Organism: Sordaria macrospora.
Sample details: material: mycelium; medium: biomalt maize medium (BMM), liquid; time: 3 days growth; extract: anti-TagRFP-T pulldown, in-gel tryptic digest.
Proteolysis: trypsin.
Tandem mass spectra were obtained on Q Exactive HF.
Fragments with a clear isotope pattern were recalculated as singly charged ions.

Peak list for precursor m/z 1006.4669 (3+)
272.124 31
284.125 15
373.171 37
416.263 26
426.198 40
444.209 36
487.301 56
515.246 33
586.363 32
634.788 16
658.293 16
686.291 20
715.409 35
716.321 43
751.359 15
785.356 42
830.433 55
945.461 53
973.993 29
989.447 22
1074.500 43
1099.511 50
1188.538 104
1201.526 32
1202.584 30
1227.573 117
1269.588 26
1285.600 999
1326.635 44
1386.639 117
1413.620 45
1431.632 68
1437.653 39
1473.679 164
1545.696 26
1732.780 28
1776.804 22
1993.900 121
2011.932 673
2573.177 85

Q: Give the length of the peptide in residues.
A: 28 residues in total.

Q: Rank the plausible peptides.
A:
1) AAETAAEANDKETEISTPNEDDEVAQLR (99%)

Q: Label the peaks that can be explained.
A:
1285.60  y11
1473.68  y13
1386.64  y12
1188.54  y10
1431.63  b14
487.30  y4
830.43  y7
945.46  y8
1413.62  b14-H2O
1074.50  y9
716.32  b14++
426.20  b5-H2O
373.17  b4
444.21  b5
715.41  y6
515.25  b6
586.36  y5
1201.53  b12
272.12  b3
1732.78  b17
416.26  y3
634.79  y11-NH3++

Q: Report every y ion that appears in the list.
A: y3, y4, y5, y6, y7, y8, y9, y10, y11, y12 and y13.

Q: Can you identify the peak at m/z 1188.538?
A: Identity of m/z 1188.538: y10 - the last 10 residues (NEDDEVAQLR), charge 1+.

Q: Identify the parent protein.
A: O-acyltransferase (SMACR_04443, A0A8S9A111), residues 287 to 314.

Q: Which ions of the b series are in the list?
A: b3, b4, b5, b6, b12, b14 and b17.